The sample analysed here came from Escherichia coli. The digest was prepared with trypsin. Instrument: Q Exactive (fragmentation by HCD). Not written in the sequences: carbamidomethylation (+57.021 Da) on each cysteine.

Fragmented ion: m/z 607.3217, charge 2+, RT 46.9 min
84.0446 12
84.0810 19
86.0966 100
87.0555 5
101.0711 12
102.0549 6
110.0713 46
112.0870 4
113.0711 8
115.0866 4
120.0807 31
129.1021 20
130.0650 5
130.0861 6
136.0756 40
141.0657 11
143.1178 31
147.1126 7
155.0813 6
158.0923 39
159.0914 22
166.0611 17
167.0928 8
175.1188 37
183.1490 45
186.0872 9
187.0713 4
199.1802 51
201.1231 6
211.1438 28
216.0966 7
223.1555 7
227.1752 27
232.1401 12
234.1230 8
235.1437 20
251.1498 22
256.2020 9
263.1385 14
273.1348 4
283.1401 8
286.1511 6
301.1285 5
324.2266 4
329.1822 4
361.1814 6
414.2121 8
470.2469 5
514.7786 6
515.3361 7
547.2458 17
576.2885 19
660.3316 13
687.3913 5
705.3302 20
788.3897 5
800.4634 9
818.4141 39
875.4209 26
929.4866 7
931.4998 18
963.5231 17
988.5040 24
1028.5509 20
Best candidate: NAPLLESWQR (confidence 99%)
PTMs: none; Molecular formula: C54H84N16O16; Theoretical neutral mass: 1212.6251 Da; Error: +3.1 ppm; Backbone bonds with an ion: 6 of 9; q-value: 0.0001; Measured neutral mass: 1212.629 Da; Residues whose order the peaks leave open: N1-A2, S7-Q9
Peak identities: 175.1188 y1 | 576.2885 y4 | 705.3302 y5 | 818.4141 y6 | 931.4998 y7 | 1028.5509 y8 | 514.7786 y8(2+) | 186.0872 b2 | 283.1401 b3 | 286.1511 y2-NH3 | 87.0555 a1 | 158.0923 a2 | 324.2266 internal PLL | 84.0446 immonium E-H2O | 86.0966 immonium L/I | 101.0711 immonium Q | 102.0549 immonium E | 112.0870 immonium R-NH3 | 159.0914 immonium W